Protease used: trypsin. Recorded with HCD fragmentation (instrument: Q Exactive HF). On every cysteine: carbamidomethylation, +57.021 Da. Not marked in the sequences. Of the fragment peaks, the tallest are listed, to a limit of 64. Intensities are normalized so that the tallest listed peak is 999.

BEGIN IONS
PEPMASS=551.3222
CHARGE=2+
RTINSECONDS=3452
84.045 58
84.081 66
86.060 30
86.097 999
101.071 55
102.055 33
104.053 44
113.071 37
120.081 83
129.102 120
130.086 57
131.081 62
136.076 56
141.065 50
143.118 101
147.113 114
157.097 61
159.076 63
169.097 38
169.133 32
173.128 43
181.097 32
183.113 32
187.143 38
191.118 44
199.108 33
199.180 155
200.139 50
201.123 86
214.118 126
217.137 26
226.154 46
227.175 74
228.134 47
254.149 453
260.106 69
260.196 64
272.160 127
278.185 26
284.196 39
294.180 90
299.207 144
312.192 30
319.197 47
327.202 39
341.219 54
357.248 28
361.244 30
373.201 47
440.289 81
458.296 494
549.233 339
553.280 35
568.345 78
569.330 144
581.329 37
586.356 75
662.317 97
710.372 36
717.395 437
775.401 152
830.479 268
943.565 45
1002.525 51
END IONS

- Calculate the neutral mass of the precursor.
  Take the m/z, subtract 1.00728, multiply what remains by 2, and you get 1100.630 Da.

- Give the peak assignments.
  147.113 y1 +K, 260.196 y2 +I, 361.244 y3 +T, 458.296 y4 +P, 586.356 y5 +Q, 717.395 y6 +M, 830.479 y7 +L, 943.565 y8 +L, 159.076 b2 +GT, 272.160 b3 +L, 129.102 y1-H2O, 130.086 y1-NH3, 440.289 y4-H2O, 568.345 y5-H2O, 569.330 y5-NH3, 141.065 b2-H2O, 254.149 b3-H2O, 131.081 a2, 181.097 int(PT-H2O), 199.108 int(PT), 199.180 int(LL-CO), 227.175 int(LL), 260.106 int(MQ), 294.180 int(PTI-H2O), 312.192 int(PTI), 84.045 Imm-Q-NH3, 84.081 Imm-K-NH3, 86.097 Imm-L/I, 101.071 Imm-Q, 104.053 Imm-M

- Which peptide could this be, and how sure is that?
  GTLLMQPTIK
Match confidence: secure
Other candidates: n/a

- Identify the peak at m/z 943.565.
  That peak, m/z 943.565, is y8: the last 8 residues (LLMQPTIK), charge 1+.

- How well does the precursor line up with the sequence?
  The m/z should be 551.3205 in theory, so the error is +3.2 ppm.

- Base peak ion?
  m/z: 86.097 | Ion: Imm-L/I | Description: the immonium ion of leucine or isoleucine